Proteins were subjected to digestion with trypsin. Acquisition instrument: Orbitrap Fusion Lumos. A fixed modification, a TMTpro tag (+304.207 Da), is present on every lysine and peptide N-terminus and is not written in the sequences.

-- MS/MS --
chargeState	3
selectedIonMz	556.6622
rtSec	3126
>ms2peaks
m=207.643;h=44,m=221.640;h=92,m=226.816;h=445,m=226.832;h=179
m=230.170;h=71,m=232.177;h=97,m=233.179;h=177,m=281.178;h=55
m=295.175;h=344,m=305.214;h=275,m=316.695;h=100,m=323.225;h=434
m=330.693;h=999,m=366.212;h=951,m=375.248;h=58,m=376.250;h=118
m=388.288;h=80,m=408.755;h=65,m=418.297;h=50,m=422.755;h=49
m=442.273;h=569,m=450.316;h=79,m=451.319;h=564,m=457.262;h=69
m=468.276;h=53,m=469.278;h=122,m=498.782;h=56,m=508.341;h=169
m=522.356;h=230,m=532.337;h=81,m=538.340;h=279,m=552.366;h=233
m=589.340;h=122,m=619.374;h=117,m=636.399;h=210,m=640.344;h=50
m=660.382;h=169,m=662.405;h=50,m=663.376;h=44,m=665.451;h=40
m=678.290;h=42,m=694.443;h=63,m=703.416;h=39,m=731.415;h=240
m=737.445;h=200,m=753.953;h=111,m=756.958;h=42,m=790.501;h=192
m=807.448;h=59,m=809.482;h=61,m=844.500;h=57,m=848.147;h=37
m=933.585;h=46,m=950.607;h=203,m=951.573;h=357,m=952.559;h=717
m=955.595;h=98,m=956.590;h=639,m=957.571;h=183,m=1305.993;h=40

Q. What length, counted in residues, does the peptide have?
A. The peptide is 10 residues long.

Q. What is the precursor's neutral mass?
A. 1666.965 Da, where the mass equals 3 times (m/z − 1.00728).

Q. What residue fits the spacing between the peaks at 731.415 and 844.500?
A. A gap of 113.085 fits leucine or isoleucine (L/I), residue mass 113.084.

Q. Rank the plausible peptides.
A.
* HFAALSTNAK (near certain)

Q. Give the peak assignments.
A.
ion	m/z
b1(2+)	221.640
b2(2+)	295.175
intact tag	305.214
b3(2+)	330.693
b4(2+)	366.212
b5(2+)	422.755
b1	442.273
y1	451.319
b6-H2O(2+)	457.262
y2	522.356
b2	589.340
y3-NH3	619.374
y3	636.399
b3	660.382
a4	703.416
b4	731.415
y4	737.445
y5-NH3	807.448
b5	844.500

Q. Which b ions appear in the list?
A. b1, b2, b3, b4 and b5.

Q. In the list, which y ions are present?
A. y1, y2, y3 and y4.

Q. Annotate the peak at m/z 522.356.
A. m/z 522.356 is assigned as y2, that is, the last 2 residues (AK), charge 1+.